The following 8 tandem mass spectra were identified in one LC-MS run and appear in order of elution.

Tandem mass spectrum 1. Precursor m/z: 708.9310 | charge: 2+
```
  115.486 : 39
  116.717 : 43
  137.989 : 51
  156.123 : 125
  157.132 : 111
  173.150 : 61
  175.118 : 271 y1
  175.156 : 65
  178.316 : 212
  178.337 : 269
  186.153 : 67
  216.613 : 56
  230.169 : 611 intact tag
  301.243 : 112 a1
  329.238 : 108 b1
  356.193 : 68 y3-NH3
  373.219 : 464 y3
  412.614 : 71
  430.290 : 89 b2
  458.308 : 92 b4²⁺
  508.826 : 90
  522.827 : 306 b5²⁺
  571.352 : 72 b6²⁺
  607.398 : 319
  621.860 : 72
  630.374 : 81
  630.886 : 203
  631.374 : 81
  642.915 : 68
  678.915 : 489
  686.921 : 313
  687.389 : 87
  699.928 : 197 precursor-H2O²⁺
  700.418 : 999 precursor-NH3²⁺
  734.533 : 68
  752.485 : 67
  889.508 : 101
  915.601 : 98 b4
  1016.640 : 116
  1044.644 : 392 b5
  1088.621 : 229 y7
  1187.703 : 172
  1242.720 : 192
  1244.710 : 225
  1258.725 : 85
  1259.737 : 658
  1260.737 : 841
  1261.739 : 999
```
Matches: {"[TMT6plex]-VTK[TMT6plex]QEPTR": 0.98}
PTMs: a TMT 6/10/11-plex tag on the N-terminus and a TMT 6/10/11-plex tag on K3 | Elemental formula: C56[13C]8H111N15[15N]2O18

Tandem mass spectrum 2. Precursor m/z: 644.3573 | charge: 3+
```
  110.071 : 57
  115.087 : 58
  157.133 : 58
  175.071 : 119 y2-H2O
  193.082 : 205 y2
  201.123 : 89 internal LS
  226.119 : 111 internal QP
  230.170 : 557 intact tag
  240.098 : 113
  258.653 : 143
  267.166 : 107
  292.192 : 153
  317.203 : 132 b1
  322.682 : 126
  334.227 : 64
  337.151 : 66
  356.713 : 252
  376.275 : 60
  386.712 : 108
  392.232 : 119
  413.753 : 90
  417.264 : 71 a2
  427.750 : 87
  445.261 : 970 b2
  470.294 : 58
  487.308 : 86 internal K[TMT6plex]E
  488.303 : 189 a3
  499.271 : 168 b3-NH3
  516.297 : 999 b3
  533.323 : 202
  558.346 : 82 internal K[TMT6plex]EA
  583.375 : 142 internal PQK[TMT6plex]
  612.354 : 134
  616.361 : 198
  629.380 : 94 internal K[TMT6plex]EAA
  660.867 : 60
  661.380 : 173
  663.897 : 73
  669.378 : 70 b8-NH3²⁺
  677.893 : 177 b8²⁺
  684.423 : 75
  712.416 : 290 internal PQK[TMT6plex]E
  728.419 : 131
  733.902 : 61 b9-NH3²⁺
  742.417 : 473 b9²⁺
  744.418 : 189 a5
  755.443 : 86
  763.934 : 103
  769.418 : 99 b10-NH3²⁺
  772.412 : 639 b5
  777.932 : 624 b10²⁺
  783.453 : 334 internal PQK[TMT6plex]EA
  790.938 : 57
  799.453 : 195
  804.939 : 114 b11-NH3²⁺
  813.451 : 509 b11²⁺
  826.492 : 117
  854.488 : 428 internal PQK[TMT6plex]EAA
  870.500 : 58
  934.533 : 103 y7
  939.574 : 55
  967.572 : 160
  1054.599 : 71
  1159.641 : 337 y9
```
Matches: {"[TMT6plex]-SQAQQPQK[TMT6plex]EAALSS": 0.99}
PTMs: a TMT 6/10/11-plex tag on the N-terminus and a TMT 6/10/11-plex tag on K8 | Elemental formula: C76[13C]8H141N21[15N]2O28

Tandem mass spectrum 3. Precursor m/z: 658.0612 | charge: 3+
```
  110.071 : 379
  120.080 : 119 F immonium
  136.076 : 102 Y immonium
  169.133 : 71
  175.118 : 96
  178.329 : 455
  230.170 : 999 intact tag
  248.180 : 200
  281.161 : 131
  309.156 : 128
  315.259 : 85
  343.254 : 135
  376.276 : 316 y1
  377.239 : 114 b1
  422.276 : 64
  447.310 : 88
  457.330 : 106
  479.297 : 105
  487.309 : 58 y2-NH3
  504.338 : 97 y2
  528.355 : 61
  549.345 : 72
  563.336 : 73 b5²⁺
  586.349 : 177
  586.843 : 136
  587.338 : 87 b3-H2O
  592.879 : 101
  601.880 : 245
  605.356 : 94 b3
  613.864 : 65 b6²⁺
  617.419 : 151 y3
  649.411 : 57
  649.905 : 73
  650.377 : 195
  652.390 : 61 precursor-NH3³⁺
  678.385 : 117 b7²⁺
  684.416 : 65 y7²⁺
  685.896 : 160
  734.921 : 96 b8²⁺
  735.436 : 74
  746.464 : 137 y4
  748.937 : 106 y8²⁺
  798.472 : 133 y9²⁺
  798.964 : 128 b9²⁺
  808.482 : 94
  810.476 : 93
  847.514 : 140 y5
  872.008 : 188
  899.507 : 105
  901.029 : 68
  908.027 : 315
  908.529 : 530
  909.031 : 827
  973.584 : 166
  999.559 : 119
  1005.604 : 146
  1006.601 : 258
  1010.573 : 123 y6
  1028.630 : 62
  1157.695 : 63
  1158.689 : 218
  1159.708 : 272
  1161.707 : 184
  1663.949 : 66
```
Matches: {"[TMT6plex]-FVEK[TMT6plex]YTELQK[TMT6plex]": 0.99}
PTMs: a TMT 6/10/11-plex tag on the N-terminus, a TMT 6/10/11-plex tag on K4 and a TMT 6/10/11-plex tag on K10 | Elemental formula: C84[13C]12H153N16[15N]3O24

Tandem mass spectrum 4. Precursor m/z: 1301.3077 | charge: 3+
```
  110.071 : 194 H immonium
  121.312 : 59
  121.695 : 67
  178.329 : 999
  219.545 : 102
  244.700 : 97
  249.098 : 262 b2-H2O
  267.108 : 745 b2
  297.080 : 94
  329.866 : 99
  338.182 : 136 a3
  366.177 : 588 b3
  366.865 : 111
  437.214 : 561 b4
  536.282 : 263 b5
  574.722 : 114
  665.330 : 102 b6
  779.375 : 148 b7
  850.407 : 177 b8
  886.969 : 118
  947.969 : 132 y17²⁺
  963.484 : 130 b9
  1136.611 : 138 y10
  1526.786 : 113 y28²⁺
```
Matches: {"[Acetyl]-SHVAVENALGLDQQFAGLDLNSSDNQSGGSTASK[TMT6plex]GR": 0.90}
PTMs: acetylation on the N-terminus and a TMT 6/10/11-plex tag on K34 | Elemental formula: C159[13C]4H262N49[15N]O61

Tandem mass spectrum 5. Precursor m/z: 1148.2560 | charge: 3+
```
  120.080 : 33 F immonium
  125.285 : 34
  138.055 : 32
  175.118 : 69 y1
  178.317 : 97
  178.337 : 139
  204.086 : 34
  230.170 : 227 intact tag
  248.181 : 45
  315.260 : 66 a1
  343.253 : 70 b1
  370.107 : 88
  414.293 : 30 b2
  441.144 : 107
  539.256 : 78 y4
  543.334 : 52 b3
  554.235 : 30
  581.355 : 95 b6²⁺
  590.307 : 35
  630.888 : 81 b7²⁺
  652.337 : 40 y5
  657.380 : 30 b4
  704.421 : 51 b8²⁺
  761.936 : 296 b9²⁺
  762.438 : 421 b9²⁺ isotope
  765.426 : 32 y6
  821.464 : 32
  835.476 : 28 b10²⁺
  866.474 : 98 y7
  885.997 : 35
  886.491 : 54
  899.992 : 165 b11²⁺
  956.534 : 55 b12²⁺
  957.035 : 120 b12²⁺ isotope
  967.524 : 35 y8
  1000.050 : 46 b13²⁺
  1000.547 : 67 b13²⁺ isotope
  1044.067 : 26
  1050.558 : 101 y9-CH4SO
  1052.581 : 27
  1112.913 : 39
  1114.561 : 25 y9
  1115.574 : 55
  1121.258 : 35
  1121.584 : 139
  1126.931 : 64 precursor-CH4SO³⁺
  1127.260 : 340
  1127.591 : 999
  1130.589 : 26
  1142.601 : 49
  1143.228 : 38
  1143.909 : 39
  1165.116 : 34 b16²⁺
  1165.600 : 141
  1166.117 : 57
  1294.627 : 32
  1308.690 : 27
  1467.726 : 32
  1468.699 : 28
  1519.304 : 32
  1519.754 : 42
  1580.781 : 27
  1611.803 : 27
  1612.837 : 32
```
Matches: {"[TMT6plex]-IAENFK[TMT6plex]VFDFELSSQDM[Oxidation]TTLLSYNR": 0.99}
PTMs: a TMT 6/10/11-plex tag on the N-terminus, a TMT 6/10/11-plex tag on K6 and oxidation on M17 | Elemental formula: C149[13C]8H242N34[15N]2O48S

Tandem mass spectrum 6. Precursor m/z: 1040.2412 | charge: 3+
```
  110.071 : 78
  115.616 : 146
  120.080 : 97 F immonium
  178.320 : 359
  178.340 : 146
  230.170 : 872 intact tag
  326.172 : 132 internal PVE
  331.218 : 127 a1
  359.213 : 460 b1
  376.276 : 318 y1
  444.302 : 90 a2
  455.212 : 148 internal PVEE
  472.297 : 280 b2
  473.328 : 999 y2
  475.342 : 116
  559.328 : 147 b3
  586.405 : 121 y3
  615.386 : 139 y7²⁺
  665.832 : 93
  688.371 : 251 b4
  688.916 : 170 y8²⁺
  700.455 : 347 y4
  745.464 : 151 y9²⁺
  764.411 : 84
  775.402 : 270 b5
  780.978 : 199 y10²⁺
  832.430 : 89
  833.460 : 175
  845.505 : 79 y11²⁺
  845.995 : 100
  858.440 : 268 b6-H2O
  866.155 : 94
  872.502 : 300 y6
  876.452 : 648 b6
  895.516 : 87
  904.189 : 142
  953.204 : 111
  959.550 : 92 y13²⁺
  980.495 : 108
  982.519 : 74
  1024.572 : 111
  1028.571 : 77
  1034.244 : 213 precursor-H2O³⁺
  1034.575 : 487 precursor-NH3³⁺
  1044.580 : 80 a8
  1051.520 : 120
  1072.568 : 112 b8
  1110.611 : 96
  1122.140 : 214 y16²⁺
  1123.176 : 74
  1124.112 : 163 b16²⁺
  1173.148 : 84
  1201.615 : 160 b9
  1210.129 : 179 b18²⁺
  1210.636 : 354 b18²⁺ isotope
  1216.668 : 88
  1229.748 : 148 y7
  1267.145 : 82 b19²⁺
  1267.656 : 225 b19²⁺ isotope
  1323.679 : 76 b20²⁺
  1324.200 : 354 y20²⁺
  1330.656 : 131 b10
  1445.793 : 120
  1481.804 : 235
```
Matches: {"[TMT6plex]-EISESTPVEEVEALFK[TMT6plex]GDNLPK[TMT6plex]": 0.99}
PTMs: a TMT 6/10/11-plex tag on the N-terminus, a TMT 6/10/11-plex tag on K16 and a TMT 6/10/11-plex tag on K22 | Elemental formula: C131[13C]12H231N28[15N]3O45

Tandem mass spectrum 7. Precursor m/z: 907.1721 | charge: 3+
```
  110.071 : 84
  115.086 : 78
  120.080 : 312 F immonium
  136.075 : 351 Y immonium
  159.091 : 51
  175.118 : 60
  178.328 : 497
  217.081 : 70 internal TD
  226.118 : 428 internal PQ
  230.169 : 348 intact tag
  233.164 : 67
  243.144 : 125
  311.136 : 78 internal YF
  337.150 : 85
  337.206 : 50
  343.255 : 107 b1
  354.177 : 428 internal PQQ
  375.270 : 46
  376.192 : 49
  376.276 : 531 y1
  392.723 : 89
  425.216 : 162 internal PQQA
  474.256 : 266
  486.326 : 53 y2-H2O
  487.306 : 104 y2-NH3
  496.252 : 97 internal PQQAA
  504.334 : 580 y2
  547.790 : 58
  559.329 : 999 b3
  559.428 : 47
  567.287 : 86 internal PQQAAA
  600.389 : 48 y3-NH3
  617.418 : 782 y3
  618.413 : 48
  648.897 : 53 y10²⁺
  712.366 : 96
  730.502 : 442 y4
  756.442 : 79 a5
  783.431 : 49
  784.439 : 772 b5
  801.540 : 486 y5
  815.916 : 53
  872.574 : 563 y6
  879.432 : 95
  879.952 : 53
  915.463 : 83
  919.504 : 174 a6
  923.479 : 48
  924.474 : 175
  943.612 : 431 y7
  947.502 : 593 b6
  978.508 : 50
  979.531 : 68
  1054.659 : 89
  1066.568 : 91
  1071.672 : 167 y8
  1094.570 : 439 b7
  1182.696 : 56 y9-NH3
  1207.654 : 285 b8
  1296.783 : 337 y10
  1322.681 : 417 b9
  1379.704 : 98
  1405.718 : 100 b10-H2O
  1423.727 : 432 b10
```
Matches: {"[TMT6plex]-ITDPQYFLDTPQQAAAILQK[TMT6plex]": 0.99}
PTMs: a TMT 6/10/11-plex tag on the N-terminus and a TMT 6/10/11-plex tag on K20 | Elemental formula: C119[13C]8H201N27[15N]2O36

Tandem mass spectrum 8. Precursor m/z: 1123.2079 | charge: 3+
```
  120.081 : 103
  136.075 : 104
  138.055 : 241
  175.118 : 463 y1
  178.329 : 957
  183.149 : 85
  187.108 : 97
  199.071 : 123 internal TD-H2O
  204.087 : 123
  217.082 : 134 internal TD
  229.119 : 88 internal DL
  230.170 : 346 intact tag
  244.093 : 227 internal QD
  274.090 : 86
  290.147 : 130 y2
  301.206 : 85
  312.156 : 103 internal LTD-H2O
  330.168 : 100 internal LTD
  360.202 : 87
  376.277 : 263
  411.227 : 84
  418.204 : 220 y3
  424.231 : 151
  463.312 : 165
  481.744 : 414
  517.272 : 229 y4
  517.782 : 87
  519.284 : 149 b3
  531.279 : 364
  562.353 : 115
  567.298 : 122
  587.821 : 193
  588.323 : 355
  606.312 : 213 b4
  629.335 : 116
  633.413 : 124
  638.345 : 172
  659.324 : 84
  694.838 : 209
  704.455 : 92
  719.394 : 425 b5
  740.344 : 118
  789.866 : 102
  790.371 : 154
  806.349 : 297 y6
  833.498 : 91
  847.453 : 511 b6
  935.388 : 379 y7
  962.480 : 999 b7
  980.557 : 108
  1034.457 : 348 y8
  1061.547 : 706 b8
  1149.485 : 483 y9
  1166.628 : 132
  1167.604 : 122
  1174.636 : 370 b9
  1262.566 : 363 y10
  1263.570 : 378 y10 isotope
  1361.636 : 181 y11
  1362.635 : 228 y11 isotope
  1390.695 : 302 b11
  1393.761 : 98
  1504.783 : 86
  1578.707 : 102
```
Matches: {"[TMT6plex]-GTMSLQDVLTDLSAESEVLDVEC[Carbamidomethyl]EVQDR": 0.99}
PTMs: a TMT 6/10/11-plex tag on the N-terminus and carbamidomethylation on C23 | Elemental formula: C136[13C]4H232N35[15N]O55S2

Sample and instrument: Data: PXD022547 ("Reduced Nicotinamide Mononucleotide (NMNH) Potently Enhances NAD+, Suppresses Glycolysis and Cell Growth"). The sample was sourced from Homo sapiens. Conditions of this sample: material: cultured cells. The digestion used trypsin. Note that the data were acquired on Orbitrap Fusion Lumos with HCD fragmentation.